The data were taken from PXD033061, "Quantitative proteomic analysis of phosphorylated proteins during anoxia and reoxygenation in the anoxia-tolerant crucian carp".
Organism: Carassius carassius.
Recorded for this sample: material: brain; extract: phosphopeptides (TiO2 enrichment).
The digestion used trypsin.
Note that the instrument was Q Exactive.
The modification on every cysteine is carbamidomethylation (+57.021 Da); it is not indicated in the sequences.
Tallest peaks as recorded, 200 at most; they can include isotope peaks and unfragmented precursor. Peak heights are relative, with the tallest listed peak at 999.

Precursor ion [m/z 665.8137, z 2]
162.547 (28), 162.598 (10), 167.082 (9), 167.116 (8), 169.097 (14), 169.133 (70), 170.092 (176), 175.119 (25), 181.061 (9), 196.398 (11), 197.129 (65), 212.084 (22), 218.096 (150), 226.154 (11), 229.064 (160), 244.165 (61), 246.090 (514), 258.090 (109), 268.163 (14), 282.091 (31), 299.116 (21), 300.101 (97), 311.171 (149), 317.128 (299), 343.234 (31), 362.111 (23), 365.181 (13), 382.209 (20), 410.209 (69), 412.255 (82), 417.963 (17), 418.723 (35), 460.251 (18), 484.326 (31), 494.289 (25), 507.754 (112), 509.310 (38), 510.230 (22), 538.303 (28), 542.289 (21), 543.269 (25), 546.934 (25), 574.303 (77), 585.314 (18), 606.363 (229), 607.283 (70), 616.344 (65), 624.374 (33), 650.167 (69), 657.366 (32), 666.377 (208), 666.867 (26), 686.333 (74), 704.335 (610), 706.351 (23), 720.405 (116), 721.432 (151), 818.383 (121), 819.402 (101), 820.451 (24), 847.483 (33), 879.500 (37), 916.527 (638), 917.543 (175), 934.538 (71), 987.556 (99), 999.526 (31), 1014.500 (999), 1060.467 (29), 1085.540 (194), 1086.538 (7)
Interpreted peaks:
343.23: y3 +PVK
510.23: y4 +S(ph)
607.28: y5 +P
704.34: y6 +P
818.38: y7 +N
1014.50: y9 +PV
507.75: y9^2
1085.54: y10 +A
543.27: y10^2
246.09: b2 +NM
317.13: b3 +A
412.26: y4-H3PO4
509.31: y5-H3PO4
606.36: y6-H3PO4
686.33: y6-H2O
720.41: y7-H3PO4
916.53: y9-H3PO4
987.56: y10-H3PO4
494.29: y10-H3PO4^2
229.06: b2-NH3
299.12: b3-H2O
300.10: b3-NH3
218.10: a2
169.10: internal-AP
169.13: internal-PV-CO
197.13: internal-PV
268.16: internal-APV
311.17: internal-PVN
362.11: internal-PPS(ph)
382.21: internal-APVN
1086.54: y10+i
Plausible peptides:
* NMAPVNPPS(ph)PVK | 0.98
PTMs: phosphorylation on S9 | Mass error: -1.8 ppm | Matched intensity: 72% | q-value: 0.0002 | Stretches of unproven order: N1-M2, P4-V5, P10-K12